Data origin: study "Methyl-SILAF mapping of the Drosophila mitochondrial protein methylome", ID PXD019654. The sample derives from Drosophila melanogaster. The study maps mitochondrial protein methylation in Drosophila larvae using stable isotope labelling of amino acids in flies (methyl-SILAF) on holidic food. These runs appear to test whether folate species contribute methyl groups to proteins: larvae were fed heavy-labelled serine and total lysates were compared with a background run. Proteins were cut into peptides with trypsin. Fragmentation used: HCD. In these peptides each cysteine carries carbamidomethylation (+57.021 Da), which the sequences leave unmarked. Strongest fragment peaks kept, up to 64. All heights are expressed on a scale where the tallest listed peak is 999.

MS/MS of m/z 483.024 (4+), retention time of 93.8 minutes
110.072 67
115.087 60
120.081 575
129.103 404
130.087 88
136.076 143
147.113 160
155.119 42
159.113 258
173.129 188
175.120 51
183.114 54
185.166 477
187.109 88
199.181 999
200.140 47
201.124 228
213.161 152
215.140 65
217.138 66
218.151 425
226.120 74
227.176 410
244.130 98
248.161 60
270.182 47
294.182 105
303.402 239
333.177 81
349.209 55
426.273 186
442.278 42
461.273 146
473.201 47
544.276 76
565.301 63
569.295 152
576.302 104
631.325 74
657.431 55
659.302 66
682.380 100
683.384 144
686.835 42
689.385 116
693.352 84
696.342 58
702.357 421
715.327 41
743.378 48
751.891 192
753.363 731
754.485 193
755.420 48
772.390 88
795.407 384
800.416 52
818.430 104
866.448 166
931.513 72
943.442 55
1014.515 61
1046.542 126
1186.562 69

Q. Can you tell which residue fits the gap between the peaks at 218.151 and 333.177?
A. The separation is 115.026, consistent with aspartate (D) at residue mass 115.027.

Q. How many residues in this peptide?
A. It contains 18 residues.

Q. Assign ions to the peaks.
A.
147.113 → y1
218.151 → y2
333.177 → y3
461.273 → y4
576.302 → y5
689.385 → y6
818.430 → y7
931.513 → y8
1046.542 → y9
702.357 → y13²⁺
751.891 → y14²⁺
795.407 → y15²⁺
227.176 → b2
129.103 → y1-H2O
130.087 → y1-NH3
200.140 → y2-H2O
201.124 → y2-NH3
800.416 → y7-H2O
693.352 → y13-H2O²⁺
743.378 → y14-NH3²⁺
199.181 → a2
159.113 → int. SV-CO
187.109 → int. SV
244.130 → int. DK

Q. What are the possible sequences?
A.
1. ILLSVGGDKDIELDKDAK - very high, 99%
Another precursor seems to contribute: LTTNNFALGYTTK/3 at m/z 481.92, with b2 215.140, y2 248.161, y3 349.209, b5 544.276, y5 569.295, y6 682.380